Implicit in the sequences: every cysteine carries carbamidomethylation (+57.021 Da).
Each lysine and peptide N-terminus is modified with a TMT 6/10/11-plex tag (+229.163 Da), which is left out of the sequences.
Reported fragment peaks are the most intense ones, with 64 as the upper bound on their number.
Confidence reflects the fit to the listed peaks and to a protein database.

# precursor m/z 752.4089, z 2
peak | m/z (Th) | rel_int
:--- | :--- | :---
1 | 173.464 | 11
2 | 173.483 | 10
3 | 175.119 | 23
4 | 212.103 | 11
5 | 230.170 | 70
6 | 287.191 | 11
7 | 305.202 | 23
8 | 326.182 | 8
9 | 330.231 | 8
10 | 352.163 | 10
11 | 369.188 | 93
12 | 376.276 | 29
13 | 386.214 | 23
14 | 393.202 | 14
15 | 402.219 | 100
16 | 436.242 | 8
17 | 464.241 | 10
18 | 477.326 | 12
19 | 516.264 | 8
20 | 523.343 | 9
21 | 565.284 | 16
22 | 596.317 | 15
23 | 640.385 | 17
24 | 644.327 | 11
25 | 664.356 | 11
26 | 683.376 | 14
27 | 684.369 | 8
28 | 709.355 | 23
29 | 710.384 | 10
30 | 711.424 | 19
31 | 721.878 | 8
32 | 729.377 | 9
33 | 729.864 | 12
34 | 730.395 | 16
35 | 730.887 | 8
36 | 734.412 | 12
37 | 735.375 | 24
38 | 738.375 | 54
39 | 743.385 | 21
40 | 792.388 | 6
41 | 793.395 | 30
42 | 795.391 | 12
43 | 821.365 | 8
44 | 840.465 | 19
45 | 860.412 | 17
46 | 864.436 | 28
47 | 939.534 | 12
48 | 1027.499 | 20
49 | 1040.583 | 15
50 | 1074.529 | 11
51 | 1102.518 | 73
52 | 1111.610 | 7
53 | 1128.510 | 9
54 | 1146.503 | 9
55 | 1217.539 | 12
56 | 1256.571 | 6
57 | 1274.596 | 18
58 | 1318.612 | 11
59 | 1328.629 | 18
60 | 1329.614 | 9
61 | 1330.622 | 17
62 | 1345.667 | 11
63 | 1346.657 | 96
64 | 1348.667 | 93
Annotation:
whole tag 230.170
b5 793.395
y1 376.276
b6 864.436
b7 1027.499
y4 711.424
y5 840.465
y3 640.385
b3 565.284
y7 1040.583
b1 393.202
y2 477.326
y6 939.534
b4 664.356
b2 464.241
a2 436.242
y8 1111.610
Plausible peptides:
  M(+31.99)ATVEAYTK (strong, 90%)
Modified residues: dioxidation on M1
Calculated mass: 1502.8056 Da
Precursor error: -1.6 ppm
Share of listed intensity explained: 25%
Bond coverage: 8 of 8
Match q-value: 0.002
Order not fixed by the main ion series: none

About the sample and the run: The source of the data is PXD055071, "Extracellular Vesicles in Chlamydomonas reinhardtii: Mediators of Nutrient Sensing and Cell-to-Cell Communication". Organism of origin: Chlamydomonas reinhardtii. Sample details: material: extracellular vesicles from culture medium. Protease: trypsin. How were the spectra acquired? On Orbitrap Fusion, using HCD.